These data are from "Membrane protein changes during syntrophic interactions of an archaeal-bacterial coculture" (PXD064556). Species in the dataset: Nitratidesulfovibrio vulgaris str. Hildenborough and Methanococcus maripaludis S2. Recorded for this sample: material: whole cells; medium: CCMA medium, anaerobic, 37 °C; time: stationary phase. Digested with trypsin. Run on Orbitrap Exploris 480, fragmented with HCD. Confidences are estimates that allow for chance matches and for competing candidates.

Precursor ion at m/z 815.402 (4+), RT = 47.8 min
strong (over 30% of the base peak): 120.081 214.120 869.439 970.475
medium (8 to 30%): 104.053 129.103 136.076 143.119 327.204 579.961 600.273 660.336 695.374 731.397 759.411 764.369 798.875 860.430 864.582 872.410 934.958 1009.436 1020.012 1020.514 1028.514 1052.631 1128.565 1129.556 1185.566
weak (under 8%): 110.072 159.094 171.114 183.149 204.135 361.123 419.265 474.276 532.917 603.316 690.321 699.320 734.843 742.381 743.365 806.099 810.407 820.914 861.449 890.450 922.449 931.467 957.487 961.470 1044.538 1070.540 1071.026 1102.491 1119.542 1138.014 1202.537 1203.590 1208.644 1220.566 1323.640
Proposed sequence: VNIFEGVMNDTVAMPLGFGHTAFDEFSKGK (prob. 99%)
Chemical formula: C147H220N36O44S2 | Matched intensity: 68% | Cleavages seen: 22 of 29 | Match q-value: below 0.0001 | Species: Nitratidesulfovibrio vulgaris | Stretches of unproven order: V1-N2, N9-D10, G17-F18, G19-H20, E25-F26, S27-K28, G29-K30
Interpreted peaks:
* 104.053 = imm. M
* 110.072 = imm. H
* 120.081 = imm. F
* 129.103 = y1-18
* 143.119 = int. VA-28
* 171.114 = int. VA
* 204.135 = y2
* 214.120 = b2
* 327.204 = b3
* 419.265 = y4
* 474.276 = b4
* 579.961 = y16^3
* 603.316 = b5
* 660.336 = b6
* 695.374 = y6
* 742.381 = b7-17
* 759.411 = b7
* 764.369 = y14^2
* 810.407 = y7
* 820.914 = y15^2
* 860.430 = y16-18^2
* 869.439 = y16^2
* 890.450 = b8
* 934.958 = y17^2
* 957.487 = y8
* 961.470 = y18-18^2
* 970.475 = y18^2
* 1020.012 = y19^2
* 1020.514 = y19^2 isotope
* 1028.514 = y9
* 1070.540 = y20^2
* 1102.491 = b10-17
* 1119.542 = y21-17^2
* 1129.556 = y10
* 1220.566 = b11
* 1323.640 = y12